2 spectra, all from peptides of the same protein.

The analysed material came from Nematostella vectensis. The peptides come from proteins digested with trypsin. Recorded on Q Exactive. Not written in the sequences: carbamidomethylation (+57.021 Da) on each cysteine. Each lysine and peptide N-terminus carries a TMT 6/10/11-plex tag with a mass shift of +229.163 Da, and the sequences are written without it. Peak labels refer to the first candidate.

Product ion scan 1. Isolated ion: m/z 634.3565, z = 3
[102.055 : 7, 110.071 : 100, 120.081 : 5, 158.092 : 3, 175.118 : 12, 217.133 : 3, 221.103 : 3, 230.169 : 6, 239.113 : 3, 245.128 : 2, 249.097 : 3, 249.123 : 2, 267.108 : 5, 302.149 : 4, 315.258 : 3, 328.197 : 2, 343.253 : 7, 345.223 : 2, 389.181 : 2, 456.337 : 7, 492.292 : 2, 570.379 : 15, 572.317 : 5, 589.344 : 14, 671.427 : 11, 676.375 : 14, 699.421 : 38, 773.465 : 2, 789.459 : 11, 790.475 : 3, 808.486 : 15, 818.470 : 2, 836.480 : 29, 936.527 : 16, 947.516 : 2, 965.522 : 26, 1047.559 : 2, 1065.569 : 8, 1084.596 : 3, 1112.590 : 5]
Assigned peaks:
175.118  y1
345.223  y3
492.292  y4
589.344  y5
676.375  y6
789.459  y7
936.527  y8
1065.569  y9
343.253  b1
456.337  b2
570.379  b3
699.421  b4
836.480  b5
965.522  b6
1112.590  b7
158.092  y1-NH3
328.197  y3-NH3
572.317  y5-NH3
1047.559  y9-H2O
818.470  b5-H2O
947.516  b6-H2O
315.258  a1
671.427  a4
808.486  a5
1084.596  a7
217.133  internal PF-CO
239.113  internal EH-CO
245.128  internal PF
249.097  internal EH-H2O
267.108  internal EH
302.149  internal PFG
389.181  internal SPFG
102.055  E immonium
110.071  H immonium
120.081  F immonium
230.169  whole tag
Best hit: LLNEHEFLSPFGIR
Certainty: 0.99
Competing matches: none close

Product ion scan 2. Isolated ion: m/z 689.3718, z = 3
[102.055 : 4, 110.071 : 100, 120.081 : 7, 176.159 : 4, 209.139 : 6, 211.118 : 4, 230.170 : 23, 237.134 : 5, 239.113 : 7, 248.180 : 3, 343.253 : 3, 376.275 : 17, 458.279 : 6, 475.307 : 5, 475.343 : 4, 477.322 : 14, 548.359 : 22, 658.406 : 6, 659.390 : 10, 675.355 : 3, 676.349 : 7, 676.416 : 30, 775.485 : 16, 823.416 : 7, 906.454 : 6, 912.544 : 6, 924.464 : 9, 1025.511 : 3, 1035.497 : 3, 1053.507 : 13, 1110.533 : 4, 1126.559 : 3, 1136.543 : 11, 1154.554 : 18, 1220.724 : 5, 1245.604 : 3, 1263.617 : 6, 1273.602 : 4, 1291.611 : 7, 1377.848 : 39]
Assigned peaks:
376.275  y1
477.322  y2
548.359  y3
676.416  y4
775.485  y5
912.544  y6
343.253  b1
458.279  b2
676.349  b3
823.416  b4
924.464  b5
1053.507  b6
1154.554  b7
1291.611  b8
658.406  y4-H2O
659.390  y4-NH3
906.454  b5-H2O
1035.497  b6-H2O
1136.543  b7-H2O
1273.602  b8-H2O
1025.511  a6
1126.559  a7
1263.617  a8
209.139  internal HV-CO
211.118  internal TH-CO
237.134  internal HV
239.113  internal TH
102.055  E immonium
110.071  H immonium
120.081  F immonium
230.170  whole tag
Best hit: LDW(diox)FTETHVQATK
Certainty: 0.90
Competing matches: none close

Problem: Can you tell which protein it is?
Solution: Mannosylglycerate hydrolase MGH1-like glycoside hydrolase domain-containing protein (NEMVEDRAFT_v1g208515, A7S8Q7).

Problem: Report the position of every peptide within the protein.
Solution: LDWFTETHVQATK (705-717), LLNEHEFLSPFGIR (749-762).

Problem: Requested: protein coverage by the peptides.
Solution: Residue count: 27 covered of 918 total (3%).